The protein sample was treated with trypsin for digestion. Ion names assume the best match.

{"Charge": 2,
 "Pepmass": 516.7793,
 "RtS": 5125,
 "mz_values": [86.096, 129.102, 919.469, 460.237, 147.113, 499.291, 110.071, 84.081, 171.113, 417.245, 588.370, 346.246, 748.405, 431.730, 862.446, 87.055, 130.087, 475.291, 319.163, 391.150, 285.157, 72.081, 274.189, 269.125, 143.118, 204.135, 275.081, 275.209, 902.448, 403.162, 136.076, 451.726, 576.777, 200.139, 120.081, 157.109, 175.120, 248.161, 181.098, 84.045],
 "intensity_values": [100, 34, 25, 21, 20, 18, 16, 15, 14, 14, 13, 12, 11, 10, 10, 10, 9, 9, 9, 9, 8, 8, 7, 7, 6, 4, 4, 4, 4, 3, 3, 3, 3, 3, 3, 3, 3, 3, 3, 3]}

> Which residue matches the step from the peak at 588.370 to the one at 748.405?
Subtraction gives 160.035, which matches the residue mass of cysteine (C) with carbamidomethylation (160.031).

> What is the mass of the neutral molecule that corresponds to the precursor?
By the relation M = (m/z − 1.00728) × 2, M is 1031.544 Da.

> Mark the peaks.
y_1 +K (147.113); y_2 +K (275.209); y_3 +A (346.246); y_4 +E (475.291); y_5 +L (588.370); y_6 +C[Carbamidomethyl] (748.405); y_7 +N (862.446); y_7 2+ (431.730); y_8 +G (919.469); y_8 2+ (460.237); b_2 +LG (171.113); b_3 +N (285.157); y_1-H2O (129.102); y_1-NH3 (130.087); y_8-NH3 (902.448); y_8-NH3 2+ (451.726); a_2 (143.118); int(AK) (200.139); int(NC[Carbamidomethyl]) (275.081); E-H2O immonium (84.045); K-NH3 immonium (84.081); L/I immonium (86.096); N immonium (87.055)

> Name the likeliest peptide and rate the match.
  LGNC[Carbamidomethyl]LEAKK (0.99)

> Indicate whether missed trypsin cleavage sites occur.
Cleavage was missed after K8, for a total of 1.

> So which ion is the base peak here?
That's L/I immonium at m/z 86.096, in other words the immonium ion of leucine or isoleucine.